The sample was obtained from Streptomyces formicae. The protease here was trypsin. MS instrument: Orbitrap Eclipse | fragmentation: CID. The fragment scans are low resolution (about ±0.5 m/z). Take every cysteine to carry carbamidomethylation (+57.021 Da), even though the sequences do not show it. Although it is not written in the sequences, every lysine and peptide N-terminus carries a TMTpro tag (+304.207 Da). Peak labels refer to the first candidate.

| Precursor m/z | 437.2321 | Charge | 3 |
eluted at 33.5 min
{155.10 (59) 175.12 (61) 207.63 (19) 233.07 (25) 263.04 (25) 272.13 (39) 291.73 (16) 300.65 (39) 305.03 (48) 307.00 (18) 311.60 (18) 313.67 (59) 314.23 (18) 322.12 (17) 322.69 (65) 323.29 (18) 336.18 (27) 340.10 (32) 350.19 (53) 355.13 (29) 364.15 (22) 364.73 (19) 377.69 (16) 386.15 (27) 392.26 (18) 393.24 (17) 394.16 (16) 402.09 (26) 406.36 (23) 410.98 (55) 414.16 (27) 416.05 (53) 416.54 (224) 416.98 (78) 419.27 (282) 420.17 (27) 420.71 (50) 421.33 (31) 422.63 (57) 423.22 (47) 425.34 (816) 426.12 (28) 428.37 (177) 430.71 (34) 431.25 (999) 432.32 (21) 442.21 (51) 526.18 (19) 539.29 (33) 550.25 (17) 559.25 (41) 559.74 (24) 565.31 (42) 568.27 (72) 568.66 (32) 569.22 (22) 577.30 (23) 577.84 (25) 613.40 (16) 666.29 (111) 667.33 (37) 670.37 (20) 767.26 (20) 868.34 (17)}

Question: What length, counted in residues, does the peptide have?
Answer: Residue count: 8.

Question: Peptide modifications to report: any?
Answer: No, none to report.

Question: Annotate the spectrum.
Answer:
175.12	y1
419.27	y3-H2O
428.37	b5-H2O++
431.25	parent-H2O+++
442.21	b1
565.31	y4
568.27	b7++
666.29	y5
667.33	y5 iso1

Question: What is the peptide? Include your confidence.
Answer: HTTTQFDR (prob. 95%)

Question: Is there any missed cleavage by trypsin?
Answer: Missed cleavages: none.

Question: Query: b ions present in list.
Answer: b1 and b7.